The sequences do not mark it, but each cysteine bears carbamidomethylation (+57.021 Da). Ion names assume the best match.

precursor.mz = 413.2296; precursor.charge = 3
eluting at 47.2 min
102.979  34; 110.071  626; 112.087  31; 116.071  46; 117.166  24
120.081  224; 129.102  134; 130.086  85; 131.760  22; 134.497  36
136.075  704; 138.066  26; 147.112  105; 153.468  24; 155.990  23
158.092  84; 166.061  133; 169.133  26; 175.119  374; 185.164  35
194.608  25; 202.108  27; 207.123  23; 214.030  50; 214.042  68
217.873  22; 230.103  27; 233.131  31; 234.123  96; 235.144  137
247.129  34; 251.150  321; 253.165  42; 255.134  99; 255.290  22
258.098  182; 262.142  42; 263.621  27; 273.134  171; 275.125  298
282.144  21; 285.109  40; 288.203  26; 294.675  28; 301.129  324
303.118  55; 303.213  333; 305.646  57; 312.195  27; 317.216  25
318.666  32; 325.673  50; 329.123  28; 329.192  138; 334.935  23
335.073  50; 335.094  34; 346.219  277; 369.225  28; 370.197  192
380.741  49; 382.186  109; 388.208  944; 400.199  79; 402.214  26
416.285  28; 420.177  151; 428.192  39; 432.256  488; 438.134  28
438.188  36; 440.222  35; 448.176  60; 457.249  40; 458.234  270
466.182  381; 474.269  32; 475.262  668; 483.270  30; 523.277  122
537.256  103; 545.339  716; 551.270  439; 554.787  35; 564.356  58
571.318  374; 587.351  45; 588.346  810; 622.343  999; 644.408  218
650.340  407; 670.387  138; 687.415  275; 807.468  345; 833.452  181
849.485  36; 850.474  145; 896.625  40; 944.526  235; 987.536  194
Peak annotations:
ion	m/z
imm H	110.07
imm R-NH3	112.09
imm Y	136.08
y1-NH3	158.09
y1	175.12
b3++	194.61
int(HH-CO)	247.13
b2	251.15
int(HY-CO)	273.13
int(HH)	275.13
y4++	294.68
int(HY)	301.13
b5++	325.67
y2-NH3	329.19
y2	346.22
b3-H2O	370.20
b3	388.21
int(HYV)	400.20
int(HHY)	438.19
y3-H2O	457.25
y3-NH3	458.23
y3	475.26
b8-H2O++	523.28
int(HHYV)	537.26
b4	551.27
y4-NH3	571.32
y4	588.35
a5	622.34
b5	650.34
y5-NH3	670.39
y5	687.42
y6-NH3	833.45
y6	850.47
y7	987.54
ID: IHHYVIEK(+43.01)R 90%
Monoisotopic mass: 1236.6727 Da
Precursor mass error: -4.7 ppm
Explained intensity: 63%
Bonds covered: 7 of 8
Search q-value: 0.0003
From protein: Titin (Ttn, A2ASS6)
Location: 30269-30277
Organism: Mus musculus

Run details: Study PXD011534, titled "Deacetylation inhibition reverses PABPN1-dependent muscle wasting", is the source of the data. Sample species: Mus musculus. Proteins were digested with trypsin. Analysis was carried out on Q Exactive.